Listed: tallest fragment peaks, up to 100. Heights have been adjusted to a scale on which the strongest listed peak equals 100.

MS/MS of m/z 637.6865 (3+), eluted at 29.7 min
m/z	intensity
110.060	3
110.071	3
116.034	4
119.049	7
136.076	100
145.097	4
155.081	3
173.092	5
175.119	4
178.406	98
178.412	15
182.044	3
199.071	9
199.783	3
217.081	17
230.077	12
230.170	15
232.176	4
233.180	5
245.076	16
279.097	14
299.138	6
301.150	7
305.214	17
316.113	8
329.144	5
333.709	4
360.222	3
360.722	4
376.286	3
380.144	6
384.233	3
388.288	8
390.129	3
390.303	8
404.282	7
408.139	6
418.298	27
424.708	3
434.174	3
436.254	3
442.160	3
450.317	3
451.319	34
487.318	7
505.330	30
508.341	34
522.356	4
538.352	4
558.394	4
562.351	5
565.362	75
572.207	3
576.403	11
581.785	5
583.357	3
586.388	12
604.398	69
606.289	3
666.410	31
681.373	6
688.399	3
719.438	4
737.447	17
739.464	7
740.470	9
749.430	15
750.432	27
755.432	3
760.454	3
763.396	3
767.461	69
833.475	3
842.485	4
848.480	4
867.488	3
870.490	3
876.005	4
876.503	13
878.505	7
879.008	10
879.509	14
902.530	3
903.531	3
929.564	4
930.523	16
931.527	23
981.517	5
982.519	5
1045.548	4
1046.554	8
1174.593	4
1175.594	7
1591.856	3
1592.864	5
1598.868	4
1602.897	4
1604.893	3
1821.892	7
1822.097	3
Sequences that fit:
- (tmtpro)-ISVYYN(deam)EATGGK(tmtpro), confident, 99%
Chemical formula: C74[13C]14H137N15[15N]4O27 | Error: +4.9 ppm | Matched intensity: 59% | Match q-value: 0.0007 | Protein: Tubulin beta chain (TUBB, P07437) | Protein positions: 47-58 | Taxon: Homo sapiens | Order not fixed by the main ion series: none
Ions assigned: {"136.076": "imm(Y)", "145.097": "internal AT-28", "155.081": "internal AT-18", "173.092": "internal AT", "217.081": "internal N(deam)E-28", "245.076": "internal N(deam)E", "279.097": "internal YN(deam)", "305.214": "intact tag", "316.113": "internal N(deam)EA", "333.709": "y4^2", "360.222": "y5-18^2", "390.129": "internal YN(deam)E-18", "390.303": "a1", "408.139": "internal YN(deam)E", "418.298": "b1", "442.160": "internal YYN(deam)", "451.319": "y1", "487.318": "b2-18", "505.330": "b2", "508.341": "y2", "565.362": "y3", "576.403": "a3", "586.388": "b3-18", "604.398": "b3", "666.410": "y4", "719.438": "y5-18", "737.447": "y5", "739.464": "a4", "767.461": "b4", "848.480": "y6-18", "902.530": "a5", "930.523": "b5", "981.517": "y7", "982.519": "y7 isotope", "1045.548": "b6", "1174.593": "b7"}

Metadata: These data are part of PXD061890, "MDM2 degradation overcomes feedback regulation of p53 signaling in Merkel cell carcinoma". The sample is from Homo sapiens. Digested with trypsin. The instrument was Orbitrap Fusion Lumos, and the fragmentation method was HCD.